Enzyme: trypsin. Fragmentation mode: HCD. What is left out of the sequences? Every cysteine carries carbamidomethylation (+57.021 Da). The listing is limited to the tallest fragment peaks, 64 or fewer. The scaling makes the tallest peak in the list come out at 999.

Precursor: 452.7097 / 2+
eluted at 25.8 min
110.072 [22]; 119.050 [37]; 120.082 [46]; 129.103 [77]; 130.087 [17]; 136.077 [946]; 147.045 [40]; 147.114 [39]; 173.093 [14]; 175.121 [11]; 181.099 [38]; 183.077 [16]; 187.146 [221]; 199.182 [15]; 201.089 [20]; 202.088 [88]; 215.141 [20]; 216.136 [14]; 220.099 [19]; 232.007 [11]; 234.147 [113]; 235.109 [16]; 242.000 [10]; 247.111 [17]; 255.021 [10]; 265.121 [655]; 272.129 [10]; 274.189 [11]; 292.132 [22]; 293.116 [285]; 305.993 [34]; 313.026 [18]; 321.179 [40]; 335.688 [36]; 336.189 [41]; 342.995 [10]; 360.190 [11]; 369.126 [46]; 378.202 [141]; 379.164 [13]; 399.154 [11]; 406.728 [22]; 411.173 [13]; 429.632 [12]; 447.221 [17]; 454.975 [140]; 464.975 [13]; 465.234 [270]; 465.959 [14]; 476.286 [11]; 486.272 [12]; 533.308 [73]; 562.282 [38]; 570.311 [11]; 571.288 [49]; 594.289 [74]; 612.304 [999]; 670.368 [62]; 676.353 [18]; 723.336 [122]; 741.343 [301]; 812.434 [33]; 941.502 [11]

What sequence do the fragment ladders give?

Since the precursor at m/z 452.7097 has charge 2+, its neutral mass is 903.405 Da.

Reading from the C-terminal end, the y series starts at water plus a proton (19.018):
y1 147.114: +128.096 = K
y2 234.147: +87.033 = S
y3 321.179: +87.032 = S
y4 378.202: +57.023 = G
y5 465.234: +87.032 = S
y6 612.304: +147.070 = F
y7 741.343: +129.039 = possibly E
Spacing between the final y ion and MH+: 163.07 = Y

Result: Y<gap 129.039>FSGSSK, incomplete where a mass is shown.

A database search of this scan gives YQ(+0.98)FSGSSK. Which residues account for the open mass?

129.039 Da is Q(+0.98), whose residues add up to 129.043.
Whole peptide: calculated 903.397 Da, measured 903.405.

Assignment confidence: 0.99
Assignments:
F immonium: 120.082
y1-H2O: 129.103
y1-NH3: 130.087
Y immonium: 136.077
y1: 147.114
y2-H2O: 216.136
y2: 234.147
int. FS: 235.109
a2: 265.121
int. FSG: 292.132
b2: 293.116
y3: 321.179
y4-H2O: 360.190
y4: 378.202
int. FSGS: 379.164
y5-H2O: 447.221
y5: 465.234
y6-H2O: 594.289
y6: 612.304
y7-H2O: 723.336
y7: 741.343